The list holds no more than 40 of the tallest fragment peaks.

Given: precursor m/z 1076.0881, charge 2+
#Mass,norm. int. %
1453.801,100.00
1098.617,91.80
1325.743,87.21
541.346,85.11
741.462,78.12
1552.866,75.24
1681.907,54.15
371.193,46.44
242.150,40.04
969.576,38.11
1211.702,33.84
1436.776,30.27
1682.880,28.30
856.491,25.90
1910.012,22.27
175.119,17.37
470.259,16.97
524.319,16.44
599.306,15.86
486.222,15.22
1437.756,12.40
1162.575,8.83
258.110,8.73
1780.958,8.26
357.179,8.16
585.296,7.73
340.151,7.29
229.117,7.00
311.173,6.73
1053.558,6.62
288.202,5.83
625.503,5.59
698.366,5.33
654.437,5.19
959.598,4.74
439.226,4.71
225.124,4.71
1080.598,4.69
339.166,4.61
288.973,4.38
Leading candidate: IQEVEVQNIELDSLPGVIR (confidence 0.99)
Calculated mass: 2150.1583 Da
Precursor error: +1.6 ppm
Intensity explained: 91%
Source protein: Uncharacterized protein LOC113493896 (LOC113493896, A0A7E5VHJ9)
Location: 324-342
Taxon: Trichoplusia ni
Observed mass: 2150.162 Da
Order not shown by the fragments: I1-Q2, P15-V17
Peaks accounted for: 175.119 [y1] | 225.124 [b2-NH3] | 229.117 [int EV] | 242.150 [b2] | 258.110 [int QE] | 288.202 [y2] | 339.166 [int QEV-H2O] | 357.179 [int QEV] | 371.193 [b3] | 470.259 [b4] | 486.222 [int QEVE] | 524.319 [y5-NH3] | 541.346 [y5] | 599.306 [b5] | 654.437 [y6] | 698.366 [b6] | 741.462 [y7] | 856.491 [y8] | 969.576 [y9] | 1053.558 [b9] | 1080.598 [y10-H2O] | 1098.617 [y10] | 1211.702 [y11] | 1325.743 [y12] | 1436.776 [y13-NH3] | 1453.801 [y13] | 1552.866 [y14] | 1681.907 [y15] | 1780.958 [y16] | 1910.012 [y17]

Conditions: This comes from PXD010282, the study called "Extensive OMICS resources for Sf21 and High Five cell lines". Organisms in this study: Spodoptera frugiperda and Trichoplusia ni. Sample conditions: strain: High Five; material: cells; extract: tryptic peptides, high pH reversed-phase prefractionated; method: MaxQuant Andromeda peak list, HCD FTMS. The protease here was trypsin. The peak lists were processed by MaxQuant, which moves fragments of known charge to their 1+ m/z.